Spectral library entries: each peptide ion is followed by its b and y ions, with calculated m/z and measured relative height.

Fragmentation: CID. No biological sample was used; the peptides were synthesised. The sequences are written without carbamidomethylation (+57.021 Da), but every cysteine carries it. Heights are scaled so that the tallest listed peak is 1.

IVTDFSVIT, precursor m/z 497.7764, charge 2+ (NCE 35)
213.160  0.077 = b2
233.150  0.269 = y2
332.218  0.038 = y3
419.250  0.135 = y4
429.234  0.077 = b4
576.303  0.154 = b5
663.335  0.077 = b6
762.403  0.692 = b7
782.393  0.058 = y7
875.487  1.000 = b8

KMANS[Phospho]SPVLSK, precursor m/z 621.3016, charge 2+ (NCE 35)
234.145  0.300 = y2
260.143  0.080 = b2
272.179  0.020 = y5^2+
331.180  0.060 = b3
347.229  0.240 = y3
399.194  0.020 = y7^2+
445.223  0.040 = b4
446.297  0.050 = y4
448.191  0.010 = b8^2+
456.215  0.030 = y8^2+
491.734  0.020 = y9^2+
504.733  0.020 = b9^2+
543.350  0.360 = y5
548.249  0.120 = b10^2+
557.254  0.280 = y10^2+
612.221  1.000 = b5
630.382  0.310 = y6
699.253  0.130 = b6
796.306  0.020 = b7
797.380  0.170 = y7
895.374  0.180 = b8
911.423  0.200 = y8
982.461  0.260 = y9
1008.458  0.320 = b9
1095.490  0.070 = b10
1113.501  0.270 = y10

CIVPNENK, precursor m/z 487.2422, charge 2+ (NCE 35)
261.156  0.100 = y2
274.122  0.420 = b2
301.151  0.030 = y5^2+
350.685  0.010 = y6^2+
373.190  0.380 = b3
390.198  0.010 = y3
470.243  0.060 = b4
504.241  0.020 = y4
584.286  0.030 = b5
601.294  1.000 = y5
700.362  0.720 = y6
713.329  0.030 = b6
827.372  0.020 = b7

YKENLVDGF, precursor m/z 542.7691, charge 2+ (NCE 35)
166.086  0.300 = y1
223.108  0.567 = y2
292.166  0.067 = b2
338.135  0.333 = y3
431.719  0.233 = b7^2+
437.203  0.033 = y4
460.230  0.400 = b8^2+
461.237  0.200 = y8^2+
747.404  0.800 = b6
862.430  1.000 = b7
919.452  0.467 = b8

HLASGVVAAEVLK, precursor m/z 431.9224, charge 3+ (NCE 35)
147.113  0.091 = y1
260.197  0.091 = y2
283.158  0.091 = b6^2+
315.695  0.364 = y6^2+
332.692  0.818 = b7^2+
365.229  0.818 = y7^2+
368.211  0.727 = b8^2+
403.730  0.273 = b9^2+
466.241  0.182 = b5
488.308  0.182 = y4
517.785  0.364 = b11^2+
559.345  0.545 = y5
565.309  1.000 = b6
574.327  0.727 = b12^2+
630.382  0.909 = y6
664.378  0.273 = b7
729.451  0.182 = y7

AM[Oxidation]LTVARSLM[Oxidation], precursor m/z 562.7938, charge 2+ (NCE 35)
166.053  0.060 = y1
219.080  0.220 = b2
279.137  0.040 = y2
332.164  0.220 = b3
346.692  0.010 = y6^2+
366.169  0.060 = y3
423.729  0.020 = b8^2+
433.212  0.190 = b4
453.758  0.050 = y8^2+
480.271  0.050 = b9^2+
522.270  0.360 = y4
527.275  0.140 = y9^2+
532.280  0.250 = b5
593.308  1.000 = y5
603.317  0.070 = b6
692.376  0.510 = y6
759.418  0.160 = b7
793.424  0.730 = y7
846.450  0.080 = b8
906.508  0.760 = y8
959.534  0.530 = b9

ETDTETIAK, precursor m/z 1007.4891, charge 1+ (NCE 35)
331.234  0.054 = y3
346.124  0.071 = b3
432.282  0.518 = y4
447.172  0.071 = b4
561.324  0.143 = y5
576.215  0.125 = b5
662.372  1.000 = y6
677.262  0.428 = b6
777.399  0.196 = y7
790.346  0.447 = b7
861.384  0.500 = b8
878.447  0.375 = y8

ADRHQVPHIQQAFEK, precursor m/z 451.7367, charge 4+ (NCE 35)
147.113  0.090 = y1
172.090  0.020 = b3^2+
187.071  0.030 = b2
212.116  0.010 = y3^2+
236.458  0.030 = b6^3+
240.619  0.120 = b4^2+
247.634  0.030 = y4^2+
268.809  0.020 = b7^3+
276.155  0.050 = y2
304.649  0.330 = b5^2+
311.663  0.040 = y5^2+
314.495  0.130 = b8^3+
334.179  0.020 = y8^3+
343.172  0.130 = b3
352.190  0.180 = b9^3+
354.183  0.300 = b6^2+
366.529  0.130 = y9^3+
375.693  0.070 = y6^2+
394.876  0.530 = b10^3+
399.552  0.090 = y10^3+
402.709  0.090 = b7^2+
423.224  0.330 = y3
432.235  0.710 = y7^2+
437.562  0.460 = b11^3+
442.238  0.660 = y11^3+
461.241  0.200 = b12^3+
471.239  1.000 = b8^2+
480.231  0.220 = b4
487.925  0.070 = y12^3+
494.261  0.170 = y4
500.764  0.190 = y8^2+
510.264  0.050 = b13^3+
527.781  0.300 = b9^2+
539.958  0.090 = y13^3+
549.291  0.730 = y9^2+
553.278  0.080 = b14^3+
578.301  0.250 = y14^3+
591.810  0.190 = b10^2+
598.825  0.170 = y10^2+
608.290  0.070 = b5
622.320  0.460 = y5
655.839  0.360 = b11^2+
662.854  0.070 = y11^2+
691.358  0.650 = b12^2+
707.358  0.230 = b6
731.383  0.030 = y12^2+
750.378  0.170 = y6
764.892  0.280 = b13^2+
804.411  0.010 = b7
863.462  0.070 = y7
1097.574  0.020 = y9

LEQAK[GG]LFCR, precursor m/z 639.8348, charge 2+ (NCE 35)
243.134  0.120 = b2
335.150  0.380 = y2
371.193  0.130 = b3
419.224  0.030 = y5^2+
442.230  0.160 = b4
454.742  0.030 = y6^2+
482.218  0.830 = y3
518.771  0.350 = y7^2+
552.779  0.040 = b8^2+
583.293  0.930 = y8^2+
595.302  1.000 = y4
684.367  0.330 = b5
797.452  0.420 = b6
837.440  0.410 = y5
908.477  0.550 = y6
944.520  0.290 = b7
1036.536  0.220 = y7
1104.551  0.180 = b8

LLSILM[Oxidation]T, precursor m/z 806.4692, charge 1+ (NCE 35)
267.101  0.050 = y2
314.207  0.060 = b3
380.185  0.250 = y3
427.292  0.170 = b4
493.269  0.070 = y4
540.376  0.260 = b5
580.301  0.220 = y5
687.411  1.000 = b6
693.385  0.070 = y6

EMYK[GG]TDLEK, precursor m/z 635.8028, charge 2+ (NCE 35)
252.637  0.020 = y4^2+
261.090  0.150 = b2
276.155  0.120 = y2
303.161  0.080 = y5^2+
333.649  0.030 = b4^2+
384.173  0.020 = b5^2+
389.239  0.300 = y3
424.154  0.170 = b3
441.687  0.060 = b6^2+
498.229  0.060 = b7^2+
504.266  0.340 = y4
505.761  1.000 = y7^2+
562.750  0.260 = b8^2+
571.282  0.360 = y8^2+
605.314  1.000 = y5
666.292  0.110 = b4
767.339  0.120 = b5
847.452  0.410 = y6
882.366  0.100 = b6
995.450  0.110 = b7
1010.515  0.310 = y7
1124.493  0.130 = b8
1141.556  0.040 = y8

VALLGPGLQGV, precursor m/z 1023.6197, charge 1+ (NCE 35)
303.166  0.010 = y3
551.355  0.040 = b6
570.325  0.590 = y6
608.377  0.100 = b7
627.346  1.000 = y7
721.461  0.400 = b8
740.430  0.290 = y8
849.519  0.750 = b9
853.514  0.280 = y9
906.541  0.130 = b10
924.551  0.020 = y10